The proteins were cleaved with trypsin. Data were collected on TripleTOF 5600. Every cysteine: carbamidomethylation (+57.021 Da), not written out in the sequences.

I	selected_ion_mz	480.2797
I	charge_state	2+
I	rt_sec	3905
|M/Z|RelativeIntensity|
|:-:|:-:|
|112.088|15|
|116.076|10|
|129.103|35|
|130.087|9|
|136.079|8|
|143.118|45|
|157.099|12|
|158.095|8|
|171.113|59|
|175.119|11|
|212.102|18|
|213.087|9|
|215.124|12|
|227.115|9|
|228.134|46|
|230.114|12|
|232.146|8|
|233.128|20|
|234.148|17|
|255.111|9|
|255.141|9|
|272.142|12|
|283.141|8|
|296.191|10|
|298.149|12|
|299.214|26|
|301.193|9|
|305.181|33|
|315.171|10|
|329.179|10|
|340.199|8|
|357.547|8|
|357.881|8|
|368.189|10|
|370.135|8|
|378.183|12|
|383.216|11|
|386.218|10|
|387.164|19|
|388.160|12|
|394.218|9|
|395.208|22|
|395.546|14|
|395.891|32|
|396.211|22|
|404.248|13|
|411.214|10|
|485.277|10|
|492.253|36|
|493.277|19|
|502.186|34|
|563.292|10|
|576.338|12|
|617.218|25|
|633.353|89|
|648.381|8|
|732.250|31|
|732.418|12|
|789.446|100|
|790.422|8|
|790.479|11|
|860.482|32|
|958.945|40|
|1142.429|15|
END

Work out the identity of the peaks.
129.10 -> y1-H2O; 130.09 -> y1-NH3; 143.12 -> a2; 171.11 -> b2; 212.10 -> int(GTA-H2O); 228.13 -> b3; 230.11 -> int(GTA); 234.15 -> y2; 305.18 -> y3; 329.18 -> int(VGTA); 386.22 -> y9-H2O 2+; 404.25 -> y4; 485.28 -> b6; 576.34 -> y6; 633.35 -> y7; 732.42 -> y8; 789.45 -> y9; 860.48 -> y10

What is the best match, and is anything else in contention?
VAGVGTAVASK [0.99]
Probably mixed in: RDDDDDDRRPPAPYGR, charge 4, m/z 479.72; its peaks: 175.12 -> y1; 387.16 -> b3; 492.25 -> y4; 502.19 -> b4; 563.29 -> y5; 617.22 -> b5